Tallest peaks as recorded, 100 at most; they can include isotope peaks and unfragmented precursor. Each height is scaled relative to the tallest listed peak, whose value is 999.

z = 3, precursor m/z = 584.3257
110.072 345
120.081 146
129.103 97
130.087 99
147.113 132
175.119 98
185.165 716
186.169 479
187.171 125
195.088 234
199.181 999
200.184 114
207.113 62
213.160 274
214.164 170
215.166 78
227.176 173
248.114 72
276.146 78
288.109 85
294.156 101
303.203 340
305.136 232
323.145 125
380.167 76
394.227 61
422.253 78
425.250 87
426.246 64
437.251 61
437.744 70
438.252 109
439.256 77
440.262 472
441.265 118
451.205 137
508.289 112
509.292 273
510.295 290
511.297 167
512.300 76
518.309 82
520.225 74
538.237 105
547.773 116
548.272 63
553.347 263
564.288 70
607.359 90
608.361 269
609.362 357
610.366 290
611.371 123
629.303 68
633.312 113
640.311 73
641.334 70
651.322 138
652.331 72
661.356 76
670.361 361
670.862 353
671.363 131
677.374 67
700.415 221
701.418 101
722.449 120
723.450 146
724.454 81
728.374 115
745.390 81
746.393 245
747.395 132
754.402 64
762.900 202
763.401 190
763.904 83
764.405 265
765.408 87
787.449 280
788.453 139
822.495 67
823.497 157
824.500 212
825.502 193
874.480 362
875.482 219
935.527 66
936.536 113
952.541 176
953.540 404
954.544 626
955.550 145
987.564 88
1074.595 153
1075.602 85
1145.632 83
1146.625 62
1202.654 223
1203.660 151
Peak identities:
| m/z | ion |
|---|---|
| 110.072 | imm H |
| 120.081 | imm F |
| 129.103 | y1-H2O+ |
| 130.087 | y1-NH3+ |
| 147.113 | y1+ |
| 195.088 | internal-HG |
| 199.181 | a2+ |
| 200.184 | a2+ isotope |
| 227.176 | b2+ |
| 294.156 | internal-HGV |
| 303.203 | y3+ |
| 323.145 | internal-GQH |
| 380.167 | internal-GQHG |
| 394.227 | y7++ |
| 422.253 | y4-H2O+ |
| 437.744 | y8++ |
| 440.262 | y4+ |
| 441.265 | y4+ isotope |
| 553.347 | y5+ |
| 661.356 | y13-H2O++ |
| 670.361 | y13++ |
| 670.862 | y13++ isotope |
| 671.363 | y13++ 2nd isotope |
| 677.374 | b7+ |
| 700.415 | y6+ |
| 701.418 | y6+ isotope |
| 746.393 | b8-H2O+ |
| 747.395 | b8-H2O+ isotope |
| 762.900 | y15++ |
| 763.401 | y15++ isotope |
| 763.904 | y15++ 2nd isotope |
| 764.405 | b8+ |
| 765.408 | b8+ isotope |
| 787.449 | y7+ |
| 788.453 | y7+ isotope |
| 874.480 | y8+ |
| 875.482 | y8+ isotope |
| 987.564 | y9+ |
| 1074.595 | y10+ |
| 1075.602 | y10+ isotope |
| 1145.632 | y11+ |
| 1202.654 | y12+ |
| 1203.660 | y12+ isotope |
Top candidate: LIGQHGASLSSFLHGVK (99%)
Calculated monoisotopic mass: 1749.9526 Da
Neutral mass: 1749.955 Da
Order taken from the database: G3-Q4, G15-V16

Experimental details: Origin (species): Homo sapiens. Ion dissociation was performed by HCD.